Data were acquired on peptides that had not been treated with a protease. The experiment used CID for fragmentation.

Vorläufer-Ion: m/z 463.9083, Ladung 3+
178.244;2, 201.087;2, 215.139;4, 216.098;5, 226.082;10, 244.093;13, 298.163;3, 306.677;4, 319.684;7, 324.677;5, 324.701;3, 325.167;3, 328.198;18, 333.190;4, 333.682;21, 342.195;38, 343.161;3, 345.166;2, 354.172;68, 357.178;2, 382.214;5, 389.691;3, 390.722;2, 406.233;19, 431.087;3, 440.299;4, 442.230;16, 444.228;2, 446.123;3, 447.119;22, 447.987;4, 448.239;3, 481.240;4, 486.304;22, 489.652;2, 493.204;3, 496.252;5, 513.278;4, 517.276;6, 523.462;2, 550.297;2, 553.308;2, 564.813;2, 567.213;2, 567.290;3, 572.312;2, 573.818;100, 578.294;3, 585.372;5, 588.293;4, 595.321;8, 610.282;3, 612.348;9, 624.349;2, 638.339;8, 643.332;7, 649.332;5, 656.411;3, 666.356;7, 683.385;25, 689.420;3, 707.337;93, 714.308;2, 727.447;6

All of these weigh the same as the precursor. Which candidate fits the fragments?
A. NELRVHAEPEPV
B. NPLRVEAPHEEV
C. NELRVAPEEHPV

Final answer: C, NELRVAPEEHPV.

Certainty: 0.99
Ion assignments: 573.818 (y10 2+) | 707.337 (y6) | 354.172 (y6 2+) | 342.195 (b6 2+) | 683.385 (b6) | 333.682 (b6-NH3 2+) | 244.093 (b2) | 226.082 (b2-H2O) | 612.348 (b5) | 638.339 (y11 2+) | 595.321 (b5-NH3) | 666.356 (b6-NH3) | 517.276 (y9 2+) | 216.098 (a2) | 496.252 (b4-NH3) | 481.240 (y4) | 306.677 (b5 2+) | 513.278 (b4) | 440.299 (internal-LRVA) | 215.139 (y2) | 588.293 (b10 2+) | 333.190 (b6-H2O 2+) | 610.282 (y5) | 389.691 (y7 2+) | 298.163 (b5-NH3 2+) | 493.204 (internal-PEEH) | 564.813 (y10-H2O 2+) | 345.166 (y6-H2O 2+) | 357.178 (b3) | 390.722 (b7 2+)